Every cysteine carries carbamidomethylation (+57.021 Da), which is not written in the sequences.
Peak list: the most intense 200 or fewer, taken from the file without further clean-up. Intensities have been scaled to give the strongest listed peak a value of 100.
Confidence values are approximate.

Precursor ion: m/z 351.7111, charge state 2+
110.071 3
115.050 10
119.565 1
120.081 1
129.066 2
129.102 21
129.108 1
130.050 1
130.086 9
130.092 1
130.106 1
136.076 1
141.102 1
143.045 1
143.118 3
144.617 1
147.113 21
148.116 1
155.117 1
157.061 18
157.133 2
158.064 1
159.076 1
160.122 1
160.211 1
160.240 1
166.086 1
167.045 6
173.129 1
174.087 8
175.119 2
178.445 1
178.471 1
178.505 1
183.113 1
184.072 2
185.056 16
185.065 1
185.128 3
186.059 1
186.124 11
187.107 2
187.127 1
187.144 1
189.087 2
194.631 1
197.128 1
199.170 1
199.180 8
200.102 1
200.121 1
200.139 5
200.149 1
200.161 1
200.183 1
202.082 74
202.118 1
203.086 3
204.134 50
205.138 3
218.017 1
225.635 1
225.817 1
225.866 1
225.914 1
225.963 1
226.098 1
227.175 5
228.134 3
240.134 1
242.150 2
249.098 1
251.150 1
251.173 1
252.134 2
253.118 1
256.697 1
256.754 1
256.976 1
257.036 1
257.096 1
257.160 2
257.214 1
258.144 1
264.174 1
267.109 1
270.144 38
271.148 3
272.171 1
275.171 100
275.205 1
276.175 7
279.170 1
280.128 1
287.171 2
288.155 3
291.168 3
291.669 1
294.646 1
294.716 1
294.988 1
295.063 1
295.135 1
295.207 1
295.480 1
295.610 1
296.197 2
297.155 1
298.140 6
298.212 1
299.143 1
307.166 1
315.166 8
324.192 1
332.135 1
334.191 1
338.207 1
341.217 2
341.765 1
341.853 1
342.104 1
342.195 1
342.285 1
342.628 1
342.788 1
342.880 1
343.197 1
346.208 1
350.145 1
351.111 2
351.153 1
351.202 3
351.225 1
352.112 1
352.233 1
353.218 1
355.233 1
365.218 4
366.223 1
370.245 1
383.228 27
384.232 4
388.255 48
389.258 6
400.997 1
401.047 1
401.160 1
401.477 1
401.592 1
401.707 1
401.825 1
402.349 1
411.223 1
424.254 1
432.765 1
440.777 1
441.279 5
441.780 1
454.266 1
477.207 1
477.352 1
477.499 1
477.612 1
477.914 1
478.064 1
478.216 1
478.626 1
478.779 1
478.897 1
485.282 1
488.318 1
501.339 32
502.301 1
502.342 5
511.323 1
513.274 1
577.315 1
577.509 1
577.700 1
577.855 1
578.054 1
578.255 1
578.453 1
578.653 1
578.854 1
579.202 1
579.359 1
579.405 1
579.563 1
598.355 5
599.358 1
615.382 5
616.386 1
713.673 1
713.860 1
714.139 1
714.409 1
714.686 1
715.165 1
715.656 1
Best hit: SNIIAGK, very high
Modifications: none
Formula: C30H55N9O10
Monoisotopic mass: 701.4072 Da
Precursor mass error: +0.7 ppm
Bond coverage: 6 of 6
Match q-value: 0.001
Protein: Nucleosome assembly protein (A0A0F7SVD0)
Taxon: Phaffia rhodozyma
Observed mass: 701.408 Da
Residues the ladder does not order: none
Interpreted peaks: 129.066 int(AG); 129.102 y1-H2O+; 130.086 y1-NH3+; 147.113 y1+; 148.116 y1+ isotope; 157.133 int(IA-CO); 174.087 a2+; 184.072 b2-H2O+; 185.056 b2-NH3+; 185.128 int(IA); 186.059 b2-NH3+ isotope; 186.124 y2-H2O+; 187.107 y2-NH3+; 187.127 y2-H2O+ isotope; 194.631 y4++; 199.180 int(II-CO); 200.139 int(NI-CO); 202.082 b2+; 203.086 b2+ isotope; 204.134 y2+; 205.138 y2+ isotope; 227.175 int(II); 228.134 int(NI); 242.150 int(IAG); 251.173 y5++; 257.160 y3-H2O+; 258.144 y3-NH3+; 275.171 y3+; 276.175 y3+ isotope; 287.171 a3+; 297.155 b3-H2O+; 298.140 b3-NH3+; 298.212 int(IIA); 299.143 b3-NH3+ isotope; 315.166 b3+; 341.217 int(NII); 343.197 p-NH3++; 355.233 int(IIAG); 370.245 y4-H2O+; 388.255 y4+; 389.258 y4+ isotope; 411.223 b4-NH3+; 501.339 y5+; 502.342 y5+ isotope; 598.355 y6-NH3+; 599.358 y6-NH3+ isotope; 615.382 y6+; 616.386 y6+ isotope

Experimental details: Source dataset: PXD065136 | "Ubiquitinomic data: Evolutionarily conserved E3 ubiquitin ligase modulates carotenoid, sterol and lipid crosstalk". The sample was prepared from Phaffia rhodozyma. The peptides result from digestion with trypsin. Instrument = Q Exactive HF-X; fragmentation = HCD.